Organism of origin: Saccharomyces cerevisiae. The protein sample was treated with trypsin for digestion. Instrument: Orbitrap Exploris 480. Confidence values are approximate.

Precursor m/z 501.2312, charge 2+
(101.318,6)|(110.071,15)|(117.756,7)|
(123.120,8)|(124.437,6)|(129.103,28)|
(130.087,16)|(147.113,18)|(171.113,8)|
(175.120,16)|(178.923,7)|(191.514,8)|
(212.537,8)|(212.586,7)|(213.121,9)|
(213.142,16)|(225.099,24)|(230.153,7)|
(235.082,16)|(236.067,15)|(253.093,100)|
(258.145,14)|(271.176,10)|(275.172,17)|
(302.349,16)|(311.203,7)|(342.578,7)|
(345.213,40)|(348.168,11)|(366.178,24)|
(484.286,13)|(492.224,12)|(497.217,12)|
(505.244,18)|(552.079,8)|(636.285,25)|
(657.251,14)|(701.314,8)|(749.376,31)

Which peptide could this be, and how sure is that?
* DHIMC[Carbamidomethyl]PTK, probability 99%

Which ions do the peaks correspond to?
- 147.113: y1
- 345.213: y3
- 505.244: y4
- 636.285: y5
- 749.376: y6
- 253.093: b2
- 366.178: b3
- 497.217: b4
- 657.251: b5
- 129.103: y1-H2O
- 130.087: y1-NH3
- 230.153: y2-H2O
- 235.082: b2-H2O
- 348.168: b3-H2O
- 225.099: a2
- 492.224: p-H2O^2+
- 110.071: immonium H

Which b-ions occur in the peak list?
b2, b3, b4 and b5.

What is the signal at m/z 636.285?
That peak, m/z 636.285, is y5: the last 5 residues (MCPTK), charge 1+.